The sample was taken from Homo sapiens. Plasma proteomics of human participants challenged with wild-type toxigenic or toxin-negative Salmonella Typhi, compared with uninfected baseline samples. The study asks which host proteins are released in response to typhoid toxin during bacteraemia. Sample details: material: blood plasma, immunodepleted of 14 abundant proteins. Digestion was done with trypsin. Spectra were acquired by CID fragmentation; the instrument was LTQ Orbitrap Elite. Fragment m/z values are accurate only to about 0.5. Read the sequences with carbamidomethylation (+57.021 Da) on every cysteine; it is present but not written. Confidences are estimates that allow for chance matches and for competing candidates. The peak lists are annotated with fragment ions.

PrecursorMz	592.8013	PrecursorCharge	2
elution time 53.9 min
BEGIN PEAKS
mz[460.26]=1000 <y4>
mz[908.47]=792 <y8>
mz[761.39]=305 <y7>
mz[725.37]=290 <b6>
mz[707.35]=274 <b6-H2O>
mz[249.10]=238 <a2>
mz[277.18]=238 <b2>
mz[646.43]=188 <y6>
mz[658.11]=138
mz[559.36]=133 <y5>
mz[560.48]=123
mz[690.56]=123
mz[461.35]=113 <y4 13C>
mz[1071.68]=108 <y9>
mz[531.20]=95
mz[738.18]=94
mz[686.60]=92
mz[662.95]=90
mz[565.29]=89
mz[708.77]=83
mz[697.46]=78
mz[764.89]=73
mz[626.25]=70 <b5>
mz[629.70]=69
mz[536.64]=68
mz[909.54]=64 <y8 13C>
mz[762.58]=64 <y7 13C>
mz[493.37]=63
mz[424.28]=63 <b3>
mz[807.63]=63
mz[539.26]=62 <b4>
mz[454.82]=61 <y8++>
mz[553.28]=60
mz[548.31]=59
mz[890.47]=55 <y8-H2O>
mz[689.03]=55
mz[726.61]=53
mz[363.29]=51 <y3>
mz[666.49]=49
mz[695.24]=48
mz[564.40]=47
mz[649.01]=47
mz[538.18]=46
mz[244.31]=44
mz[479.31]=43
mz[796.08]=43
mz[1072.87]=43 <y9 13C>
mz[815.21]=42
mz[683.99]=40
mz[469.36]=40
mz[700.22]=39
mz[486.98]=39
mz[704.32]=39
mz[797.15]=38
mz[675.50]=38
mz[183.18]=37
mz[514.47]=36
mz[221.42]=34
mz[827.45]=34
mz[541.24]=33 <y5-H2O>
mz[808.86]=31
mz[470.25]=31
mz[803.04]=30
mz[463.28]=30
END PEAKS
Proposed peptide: LYFDSVPTSR
ID confidence: 0.99
Modified residues: none
Elemental formula: C54H81N13O17
Monoisotopic mass: 1183.5873 Da
Precursor error: +0.6 ppm
Bond coverage: 7 of 9
Termini: one end was not made by the enzyme
Residues the ladder does not order: T8-R10